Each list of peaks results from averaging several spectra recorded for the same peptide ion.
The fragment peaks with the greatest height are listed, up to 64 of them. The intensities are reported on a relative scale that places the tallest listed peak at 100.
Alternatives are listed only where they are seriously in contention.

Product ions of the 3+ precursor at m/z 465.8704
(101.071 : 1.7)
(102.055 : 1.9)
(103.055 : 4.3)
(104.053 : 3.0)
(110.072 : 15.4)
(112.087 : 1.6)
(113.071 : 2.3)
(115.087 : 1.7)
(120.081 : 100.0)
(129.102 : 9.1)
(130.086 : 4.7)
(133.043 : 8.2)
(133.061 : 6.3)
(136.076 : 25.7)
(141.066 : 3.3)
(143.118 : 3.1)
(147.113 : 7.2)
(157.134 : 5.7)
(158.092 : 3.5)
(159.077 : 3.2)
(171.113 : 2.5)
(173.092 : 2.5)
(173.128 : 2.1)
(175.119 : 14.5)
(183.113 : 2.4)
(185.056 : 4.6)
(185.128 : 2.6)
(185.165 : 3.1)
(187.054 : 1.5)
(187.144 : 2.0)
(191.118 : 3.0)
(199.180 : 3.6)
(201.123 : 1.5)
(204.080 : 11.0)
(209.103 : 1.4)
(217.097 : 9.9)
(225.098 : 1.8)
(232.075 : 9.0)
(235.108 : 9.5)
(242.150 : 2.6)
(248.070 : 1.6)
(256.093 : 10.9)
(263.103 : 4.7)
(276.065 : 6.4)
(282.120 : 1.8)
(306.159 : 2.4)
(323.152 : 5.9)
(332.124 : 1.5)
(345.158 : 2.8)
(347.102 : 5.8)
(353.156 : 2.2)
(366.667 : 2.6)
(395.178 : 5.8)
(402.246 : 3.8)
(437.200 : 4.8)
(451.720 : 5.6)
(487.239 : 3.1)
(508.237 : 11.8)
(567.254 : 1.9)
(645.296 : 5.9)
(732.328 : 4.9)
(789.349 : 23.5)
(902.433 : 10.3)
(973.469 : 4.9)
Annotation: 104.053 imm(M) | 110.072 imm(H) | 112.087 imm(R-NH3) | 120.081 imm(F) | 133.043 imm(C(cam)) | 143.118 internal-LG-CO | 157.134 internal-AL-CO | 158.092 y1-NH3 | 171.113 internal-LG | 175.119 y1 | 185.128 internal-AL | 204.080 internal-C(+57.02)A-CO | 209.103 internal-HA | 225.098 internal-SH | 232.075 internal-C(+57.02)A | 235.108 a2 | 242.150 internal-ALG | 248.070 internal-DC(+57.02)-CO | 263.103 b2 | 276.065 internal-DC(+57.02) | 282.120 internal-GSH | 306.159 y2 | 323.152 y5++ | 345.158 internal-C(+57.02)AL | 347.102 internal-DC(+57.02)A | 353.156 internal-GSHA | 366.667 y6++ | 395.178 y7++ | 437.200 y3 | 451.720 y8++ | 487.239 y9++ | 508.237 y4 | 567.254 y10++ | 645.296 y5 | 732.328 y6 | 789.349 y7 | 902.433 y8 | 973.469 y9
Peptide matches:
1. FDC(+57.02)ALGSHAMMR (99%)
Modified residues: carbamidomethylation on C3
Molecular formula: C57H90N18O17S3
Monoisotopic mass: 1394.5893 Da
Share of listed intensity explained: 72%
Taxon: Escherichia coli
Order taken from the database: F1-D2

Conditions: The biological material was derived from Escherichia coli. Fragmentation was done with HCD.